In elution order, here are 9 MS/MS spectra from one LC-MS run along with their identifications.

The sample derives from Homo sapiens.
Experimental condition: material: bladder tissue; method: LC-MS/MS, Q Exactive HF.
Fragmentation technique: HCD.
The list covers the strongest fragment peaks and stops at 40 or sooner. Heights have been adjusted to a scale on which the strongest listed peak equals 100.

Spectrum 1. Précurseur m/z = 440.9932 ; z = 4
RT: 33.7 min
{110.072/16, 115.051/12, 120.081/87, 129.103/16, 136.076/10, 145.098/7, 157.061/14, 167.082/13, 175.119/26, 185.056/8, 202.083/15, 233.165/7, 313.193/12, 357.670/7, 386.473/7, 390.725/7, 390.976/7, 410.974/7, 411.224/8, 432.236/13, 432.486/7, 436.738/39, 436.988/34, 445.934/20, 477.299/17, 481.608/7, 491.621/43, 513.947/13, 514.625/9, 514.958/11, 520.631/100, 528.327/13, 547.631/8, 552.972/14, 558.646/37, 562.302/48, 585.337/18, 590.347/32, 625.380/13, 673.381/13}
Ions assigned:
y13+++: 520.631
y12+++: 491.621
precursor-NH3++++: 436.738
y14+++: 558.646
precursor-NH3++++ 13C: 436.988
y10++: 590.347
y1: 175.119
y11+++: 445.934
y5: 585.337
y8++: 477.299
immonium H: 110.072
b2: 202.083
int(PALE): 411.224
b2-NH3: 185.056
y13++++: 390.725
y13++++ 13C: 390.976
Likeliest peptide: SNSHRPELVRPALER, probability 99%
Elemental formula: C74H125N27O23
Error: -0.3 ppm
Neutral mass: 1759.944 Da
Stretches of unproven order: P6-E7, L8-R10, P11-E14

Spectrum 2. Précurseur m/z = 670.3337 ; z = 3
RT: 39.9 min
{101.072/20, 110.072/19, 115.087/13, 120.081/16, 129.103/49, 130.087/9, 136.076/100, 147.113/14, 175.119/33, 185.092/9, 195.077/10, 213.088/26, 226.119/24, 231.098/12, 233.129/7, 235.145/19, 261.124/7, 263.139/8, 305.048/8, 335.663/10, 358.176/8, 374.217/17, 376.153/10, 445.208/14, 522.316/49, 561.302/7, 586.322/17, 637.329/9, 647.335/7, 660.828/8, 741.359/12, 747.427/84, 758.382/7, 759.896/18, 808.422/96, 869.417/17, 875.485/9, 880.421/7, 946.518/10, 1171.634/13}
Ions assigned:
immonium Y: 136.076
y14++: 808.422
y6: 747.427
y4: 522.316
y1: 175.119
b2-H2O: 213.088
int(PQ): 226.119
immonium Q: 101.072
immonium H: 110.072
y13++: 759.896
y10++: 586.322
y6++: 374.217
int(PPYS): 445.208
y10: 1171.634
b2: 231.098
b3-H2O: 376.153
y8: 946.518
int(SP): 185.092
y7: 875.485
int(YPP): 358.176
int(YP-CO): 233.129
int(YP): 261.124
Likeliest peptide: Q[Deamidated]TYPPYSPQAQPQPIHR, probability 99%
Elemental formula: C91H133N25O27
Error: -0.5 ppm
Neutral mass: 2007.979 Da
Stretches of unproven order: Q1-T2, P5-S7, P8-Q9, P12-Q13, P14-H16

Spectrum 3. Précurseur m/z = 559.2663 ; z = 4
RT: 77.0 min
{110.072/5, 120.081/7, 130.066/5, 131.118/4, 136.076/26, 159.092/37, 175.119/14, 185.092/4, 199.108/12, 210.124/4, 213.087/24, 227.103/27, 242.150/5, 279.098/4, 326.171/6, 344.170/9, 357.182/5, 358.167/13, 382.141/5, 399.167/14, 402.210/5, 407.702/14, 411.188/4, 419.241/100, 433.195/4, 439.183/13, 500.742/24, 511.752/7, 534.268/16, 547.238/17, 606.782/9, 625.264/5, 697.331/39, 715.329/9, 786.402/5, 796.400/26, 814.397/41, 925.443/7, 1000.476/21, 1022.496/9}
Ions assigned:
y3: 419.241
b8: 814.397
y5: 697.331
immonium W: 159.092
int(PE): 227.103
immonium Y: 136.076
y6: 796.400
b9++: 500.742
int(PD): 213.087
b9: 1000.476
b5: 547.238
y4: 534.268
int(WPD): 399.167
y1: 175.119
b8++: 407.702
b7++: 358.167
int(PDPE): 439.183
int(PE-CO): 199.108
b11++: 606.782
y8: 1022.496
b7: 715.329
y7: 925.443
immonium F: 120.081
y8++: 511.752
int(PEV): 326.171
immonium H: 110.072
y3-NH3: 402.210
a8: 786.402
int(PD-CO): 185.092
b4: 433.195
int(YD): 279.098
y3++: 210.124
Likeliest peptide: GTHHNPAVWPDPEVYDPFR, probability 99%
Elemental formula: C103H140N28O29
Error: +0.9 ppm
Neutral mass: 2233.036 Da
Stretches of unproven order: G1-H4, P6-A7, P10-D11, P17-F18

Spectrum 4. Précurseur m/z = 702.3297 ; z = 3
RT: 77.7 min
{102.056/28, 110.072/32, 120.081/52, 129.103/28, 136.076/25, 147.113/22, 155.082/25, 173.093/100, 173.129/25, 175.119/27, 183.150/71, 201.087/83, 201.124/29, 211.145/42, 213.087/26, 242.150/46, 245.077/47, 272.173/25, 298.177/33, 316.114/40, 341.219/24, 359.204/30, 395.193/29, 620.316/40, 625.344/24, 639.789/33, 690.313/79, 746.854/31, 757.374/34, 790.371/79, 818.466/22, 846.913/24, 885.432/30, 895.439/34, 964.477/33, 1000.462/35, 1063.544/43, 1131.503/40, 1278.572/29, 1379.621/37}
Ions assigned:
a2: 173.093
b2: 201.087
y11++: 690.313
y13++: 790.371
int(PL-CO): 183.150
immonium F: 120.081
int(ED): 245.077
int(PL): 211.145
b3: 316.114
y5: 620.316
y9: 1131.503
y11: 1379.621
y8: 1000.462
y15++: 895.439
y6: 757.374
int(PLS): 298.177
y10++: 639.789
immonium H: 110.072
y12++: 746.854
y3: 359.204
y7: 885.432
int(LS): 201.124
y10: 1278.572
immonium E: 102.056
y1: 175.119
int(DP): 213.087
y2: 272.173
int(LS-CO): 173.129
y14++: 846.913
Likeliest peptide: AEDPLSITFMDQHNFSPR, probability 99%
Elemental formula: C92H137N25O30S
Error: -0.5 ppm
Neutral mass: 2103.967 Da
Stretches of unproven order: A1-E2, N14-F15

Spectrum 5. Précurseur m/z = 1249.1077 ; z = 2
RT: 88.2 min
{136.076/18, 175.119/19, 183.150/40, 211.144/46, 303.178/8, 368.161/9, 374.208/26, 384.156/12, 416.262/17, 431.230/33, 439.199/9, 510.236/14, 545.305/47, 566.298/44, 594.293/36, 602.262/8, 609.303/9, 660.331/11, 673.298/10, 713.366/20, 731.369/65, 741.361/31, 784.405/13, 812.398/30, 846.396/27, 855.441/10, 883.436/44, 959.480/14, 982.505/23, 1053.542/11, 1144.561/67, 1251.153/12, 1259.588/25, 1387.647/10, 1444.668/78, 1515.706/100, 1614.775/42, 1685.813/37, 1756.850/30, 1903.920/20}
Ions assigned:
y14: 1515.706
y13: 1444.668
y10: 1144.561
y6: 731.369
y4: 545.305
b2: 211.144
b8: 883.436
a5: 566.298
y15: 1614.775
a2: 183.150
y16: 1685.813
b5: 594.293
b4: 431.230
b6: 741.361
y17: 1756.850
b7: 812.398
y7: 846.396
b3: 374.208
y11: 1259.588
b9: 982.505
a6: 713.366
y18: 1903.920
y1: 175.119
immonium Y: 136.076
y3: 416.262
y8: 959.480
a7: 784.405
int(YGY): 384.156
y5: 660.331
b10: 1053.542
a8: 855.441
y12: 1387.647
int(GYFA): 439.199
int(GYF): 368.161
y2: 303.178
Likeliest peptide: PLYGYFAAVAGQDGQIDADELQR, probability 99%
Elemental formula: C111H165N29O37
Error: +3.5 ppm
Neutral mass: 2496.201 Da
Stretches of unproven order: P1-L2, G14-Q15

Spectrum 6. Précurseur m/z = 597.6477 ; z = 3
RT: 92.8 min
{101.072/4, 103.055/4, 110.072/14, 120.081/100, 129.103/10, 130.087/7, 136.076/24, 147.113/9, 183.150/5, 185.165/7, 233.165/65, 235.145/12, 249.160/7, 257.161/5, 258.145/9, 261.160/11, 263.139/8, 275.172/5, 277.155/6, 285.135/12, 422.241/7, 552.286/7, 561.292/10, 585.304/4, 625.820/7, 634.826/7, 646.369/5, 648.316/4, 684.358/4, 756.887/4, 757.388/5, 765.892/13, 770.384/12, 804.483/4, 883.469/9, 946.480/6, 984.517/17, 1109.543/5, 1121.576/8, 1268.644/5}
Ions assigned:
immonium F: 120.081
a2: 233.165
immonium Y: 136.076
y8: 984.517
immonium H: 110.072
y12++: 765.892
int(YV-CO): 235.145
int(FH): 285.135
y6: 770.384
b2: 261.160
y1-H2O: 129.103
y9++: 561.292
y7: 883.469
y2-NH3: 258.145
y1: 147.113
int(YV): 263.139
y9: 1121.576
y10++: 634.826
y10-H2O++: 625.820
y3: 422.241
y9-H2O++: 552.286
int(IY-CO): 249.160
y1-NH3: 130.087
int(IY): 277.155
y2: 275.172
y2-H2O: 257.161
y12-H2O++ 13C: 757.388
y10: 1268.644
y12-H2O++: 756.887
immonium Q: 101.072
y4: 585.304
y11++: 684.358
Likeliest peptide: FIYVFHTLGQYFQK, probability 99%
Elemental formula: C90H123N19O20
Error: +1.2 ppm
Neutral mass: 1789.921 Da
Stretches of unproven order: F1-I2, G9-Q10

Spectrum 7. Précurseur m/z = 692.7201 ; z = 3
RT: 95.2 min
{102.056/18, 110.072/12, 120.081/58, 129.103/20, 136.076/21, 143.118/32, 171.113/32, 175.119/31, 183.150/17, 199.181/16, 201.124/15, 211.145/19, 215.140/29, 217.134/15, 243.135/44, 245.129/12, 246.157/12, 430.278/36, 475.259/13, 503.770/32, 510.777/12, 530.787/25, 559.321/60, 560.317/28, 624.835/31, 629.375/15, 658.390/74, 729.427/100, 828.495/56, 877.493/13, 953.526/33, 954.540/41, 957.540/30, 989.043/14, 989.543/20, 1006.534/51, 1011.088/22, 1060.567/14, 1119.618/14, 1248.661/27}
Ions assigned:
y7: 729.427
y6: 658.390
y5: 559.321
y8: 828.495
b10: 1006.534
int(LE): 243.135
y4: 430.278
y18++: 953.526
b10++: 503.770
a2: 143.118
b2: 171.113
b12++: 624.835
y1: 175.119
y9: 957.540
int(LE-CO): 215.140
b11++: 560.317
b12: 1248.661
y19++ 13C: 989.543
int(PL): 211.145
immonium E: 102.056
int(PL-CO): 183.150
y19++: 989.043
b11: 1119.618
b9: 877.493
y2: 246.157
Likeliest peptide: VAGPGREPLELEVAVEALAR, probability 99%
Elemental formula: C91H154N26O29
Error: +0.5 ppm
Neutral mass: 2075.138 Da
Stretches of unproven order: G3-L9, A17-L18

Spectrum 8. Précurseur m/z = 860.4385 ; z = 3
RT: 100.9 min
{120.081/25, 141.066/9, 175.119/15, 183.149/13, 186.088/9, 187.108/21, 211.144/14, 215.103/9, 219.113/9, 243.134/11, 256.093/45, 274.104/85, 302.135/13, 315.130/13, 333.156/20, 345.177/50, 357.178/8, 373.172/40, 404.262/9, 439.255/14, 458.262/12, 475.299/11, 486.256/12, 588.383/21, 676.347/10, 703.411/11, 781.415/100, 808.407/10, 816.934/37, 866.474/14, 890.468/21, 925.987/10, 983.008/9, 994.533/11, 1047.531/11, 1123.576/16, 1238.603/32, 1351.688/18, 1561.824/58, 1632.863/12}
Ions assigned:
y13++: 781.415
b3: 274.104
y13: 1561.824
a4: 345.177
b3-H2O: 256.093
b4: 373.172
y14++: 816.934
y10: 1238.603
immonium F: 120.081
int(DV-CO): 187.108
y5: 588.383
y15++: 890.468
int(NAF): 333.156
y11: 1351.688
y9: 1123.576
y1: 175.119
y7: 866.474
int(PL): 211.144
int(PLLD): 439.255
int(ENA): 315.130
int(SDV): 302.135
int(PL-CO): 183.149
b5: 486.256
a5: 458.262
y14: 1632.863
y6: 703.411
y8: 994.533
int(LE): 243.134
y4: 475.299
y18++: 1047.531
y16++: 925.987
y11++: 676.347
y3: 404.262
b2-H2O: 141.066
y17++: 983.008
int(AF): 219.113
int(DV): 215.103
int(NA): 186.088
int(LEN): 357.178
Likeliest peptide: ASDVLENAFAPLLDEQYDLATKR, probability 99%
Elemental formula: C114H179N29O39
Error: +0.8 ppm
Neutral mass: 2578.294 Da
Stretches of unproven order: A1-D3, P11-L12, T21-K22

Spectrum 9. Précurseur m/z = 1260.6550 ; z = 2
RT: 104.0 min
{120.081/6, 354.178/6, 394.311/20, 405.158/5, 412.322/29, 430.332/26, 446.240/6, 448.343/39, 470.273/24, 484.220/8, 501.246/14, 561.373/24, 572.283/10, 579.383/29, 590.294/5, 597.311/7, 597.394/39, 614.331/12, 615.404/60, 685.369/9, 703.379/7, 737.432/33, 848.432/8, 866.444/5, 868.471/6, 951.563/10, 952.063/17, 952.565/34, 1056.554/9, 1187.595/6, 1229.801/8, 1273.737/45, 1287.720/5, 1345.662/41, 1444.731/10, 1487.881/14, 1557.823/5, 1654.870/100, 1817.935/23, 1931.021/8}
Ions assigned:
y16: 1654.870
y13: 1345.662
y7: 737.432
y4: 470.273
y17: 1817.935
b7-H2O: 572.283
y14: 1444.731
y10: 1056.554
b8-H2O: 685.369
y18: 1931.021
b9-H2O: 848.432
b8: 703.379
y8: 868.471
immonium F: 120.081
y11: 1187.595
y15: 1557.823
b9: 866.444
b7: 590.294
Likeliest peptide: ASVGAGFLYPLVGTMSTMPGLPTRP, probability 90%
Elemental formula: C114H182N28O32S2
Error: +1.5 ppm
Neutral mass: 2519.295 Da
Stretches of unproven order: A1-F7, G13-T14, S16-T17, P19-L21, P22-P25